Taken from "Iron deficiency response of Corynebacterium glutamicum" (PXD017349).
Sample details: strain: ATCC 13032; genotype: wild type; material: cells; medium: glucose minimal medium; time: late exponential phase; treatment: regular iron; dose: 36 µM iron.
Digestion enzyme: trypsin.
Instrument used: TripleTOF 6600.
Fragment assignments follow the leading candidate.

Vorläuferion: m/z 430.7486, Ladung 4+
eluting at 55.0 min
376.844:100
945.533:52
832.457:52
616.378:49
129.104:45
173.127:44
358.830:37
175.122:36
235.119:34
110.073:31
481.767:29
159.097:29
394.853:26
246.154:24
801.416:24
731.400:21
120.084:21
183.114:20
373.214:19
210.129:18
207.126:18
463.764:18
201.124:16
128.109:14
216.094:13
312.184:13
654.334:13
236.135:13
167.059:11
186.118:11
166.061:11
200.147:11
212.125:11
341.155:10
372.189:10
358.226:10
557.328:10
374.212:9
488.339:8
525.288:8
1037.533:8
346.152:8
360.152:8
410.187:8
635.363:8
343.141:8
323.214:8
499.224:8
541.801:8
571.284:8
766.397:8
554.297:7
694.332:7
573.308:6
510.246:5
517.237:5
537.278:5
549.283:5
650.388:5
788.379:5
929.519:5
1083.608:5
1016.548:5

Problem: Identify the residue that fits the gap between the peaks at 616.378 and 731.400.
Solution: The match is aspartate (D): gap 115.022, residue mass 115.027.

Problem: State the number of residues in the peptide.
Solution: Residue count: 15.

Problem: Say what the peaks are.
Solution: 175.122 y1 +R, 246.154 y2 +A, 616.378 y5 +EIK, 731.400 y6 +D, 832.457 y7 +T, 945.533 y8 +I, 541.801 y9 2+ +H, 201.124 b2 +TV, 183.114 b2-H2O, 173.127 a2, 110.073 imm H

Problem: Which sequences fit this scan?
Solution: TVQVIPHITDEIKAR
Certainty: very strong

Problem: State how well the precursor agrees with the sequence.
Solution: Computed m/z 430.7493, giving -1.5 ppm error.